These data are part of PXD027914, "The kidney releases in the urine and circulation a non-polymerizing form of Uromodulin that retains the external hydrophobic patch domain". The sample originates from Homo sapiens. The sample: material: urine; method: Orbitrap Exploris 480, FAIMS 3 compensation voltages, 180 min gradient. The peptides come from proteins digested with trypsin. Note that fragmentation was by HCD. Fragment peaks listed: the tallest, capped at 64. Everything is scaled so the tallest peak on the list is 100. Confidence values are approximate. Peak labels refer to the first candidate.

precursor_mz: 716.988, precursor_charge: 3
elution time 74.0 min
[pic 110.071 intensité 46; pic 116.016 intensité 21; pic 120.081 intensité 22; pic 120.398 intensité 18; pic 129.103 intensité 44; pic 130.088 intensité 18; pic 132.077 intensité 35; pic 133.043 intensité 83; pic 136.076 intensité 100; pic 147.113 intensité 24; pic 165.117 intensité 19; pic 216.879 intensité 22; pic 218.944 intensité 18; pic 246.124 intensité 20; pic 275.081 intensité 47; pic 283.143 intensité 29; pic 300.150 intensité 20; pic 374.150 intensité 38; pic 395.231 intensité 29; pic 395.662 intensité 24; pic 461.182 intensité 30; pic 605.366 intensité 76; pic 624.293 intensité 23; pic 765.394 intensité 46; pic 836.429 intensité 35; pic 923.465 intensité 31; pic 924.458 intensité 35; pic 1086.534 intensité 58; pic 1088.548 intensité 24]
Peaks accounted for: y1 at 147.113, y3 at 395.231, y5 at 605.366, y6 at 765.394, y7 at 836.429, y8 at 923.465, y9 at 1086.534, b2 at 275.081, b3 at 374.150, b4 at 461.182, y1-H2O at 129.103, y1-NH3 at 130.088, immonium F at 120.081, immonium C(cam) at 133.043, immonium Y at 136.076
Top candidate: NC(cam)VSSGGQC(cam)LYSAC(cam)PIFTK
Conf.: 99%
Modified residues: carbamidomethylation on C2, carbamidomethylation on C9 and carbamidomethylation on C14 | Elemental formula: C90H141N25O30S3 | Calculated mass: 2147.9438 Da | Bond coverage: 10 of 18 | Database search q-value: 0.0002 | From protein: Beta-defensin 1 (DEFB1, P60022) | Position in protein: 36-54 | Residues the ladder does not order: N1-C2, S5-L10, P15-I16, F17-T18